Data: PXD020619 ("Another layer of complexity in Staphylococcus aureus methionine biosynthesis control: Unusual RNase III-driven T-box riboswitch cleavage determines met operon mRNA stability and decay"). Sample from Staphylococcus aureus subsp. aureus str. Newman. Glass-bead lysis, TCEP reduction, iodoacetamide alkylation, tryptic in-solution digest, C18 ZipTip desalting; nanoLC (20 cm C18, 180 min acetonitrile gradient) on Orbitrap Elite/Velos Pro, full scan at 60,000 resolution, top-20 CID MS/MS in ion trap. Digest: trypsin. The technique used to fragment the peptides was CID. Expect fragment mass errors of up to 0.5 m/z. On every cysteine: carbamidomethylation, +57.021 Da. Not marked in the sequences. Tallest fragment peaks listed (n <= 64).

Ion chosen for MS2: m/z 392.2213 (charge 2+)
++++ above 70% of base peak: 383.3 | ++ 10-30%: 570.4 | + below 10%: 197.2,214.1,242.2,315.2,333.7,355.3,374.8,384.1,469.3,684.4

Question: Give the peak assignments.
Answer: 242.2 is y2 | 355.3 is y3 | 469.3 is y4 | 570.4 is y5 | 684.4 is y6 | 214.1 is b2 | 315.2 is b3 | 197.2 is b2-NH3 | 383.3 is prec-H2O^2

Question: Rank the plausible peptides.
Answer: VNTNLGR[Label:13C(6)15N(4)]
Match confidence: very strong

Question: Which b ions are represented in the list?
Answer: b2 and b3.

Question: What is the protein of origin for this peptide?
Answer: Transaldolase (NWMN_1672, A0A0H3K955), residues 206 to 212.

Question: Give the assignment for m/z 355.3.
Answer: What appears at m/z 355.3 is y3, namely the last 3 residues (LGR), charge 1+.